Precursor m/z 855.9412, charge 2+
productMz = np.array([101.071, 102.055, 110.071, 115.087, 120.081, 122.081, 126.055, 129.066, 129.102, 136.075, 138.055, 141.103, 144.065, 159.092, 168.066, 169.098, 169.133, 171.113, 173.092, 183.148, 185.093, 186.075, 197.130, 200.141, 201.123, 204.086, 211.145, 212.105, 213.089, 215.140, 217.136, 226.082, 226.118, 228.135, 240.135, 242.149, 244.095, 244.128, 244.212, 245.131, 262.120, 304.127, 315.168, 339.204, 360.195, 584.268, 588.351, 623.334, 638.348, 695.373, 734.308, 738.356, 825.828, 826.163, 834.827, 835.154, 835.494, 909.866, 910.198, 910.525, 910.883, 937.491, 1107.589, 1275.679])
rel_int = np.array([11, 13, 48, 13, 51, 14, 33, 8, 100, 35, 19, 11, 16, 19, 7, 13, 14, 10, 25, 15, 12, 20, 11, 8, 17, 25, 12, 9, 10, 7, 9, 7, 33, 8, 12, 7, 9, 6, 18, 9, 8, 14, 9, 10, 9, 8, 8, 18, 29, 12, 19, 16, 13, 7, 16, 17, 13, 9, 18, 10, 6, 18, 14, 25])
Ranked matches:
  SSFNPAGLAKDGFRMI - 90%
PTMs: none
Protein: Keratin-associated protein 5-4-like (LOC113470498, A0A3Q0J8M7)
Protein's organism: Diaphorina citri
Neutral mass: 1709.868 Da
Annotation:
y5 623.334
y6 738.356
y8 937.491
y10 1107.589
y12 1275.679
y12^2 638.348
y13^2 695.373
y2-18 245.131
b3-18 304.127
imm F 120.081

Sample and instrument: Organism of origin: Diaphorina citri. Enzyme: none (no digestion step). Which instrument? Orbitrap Fusion Lumos.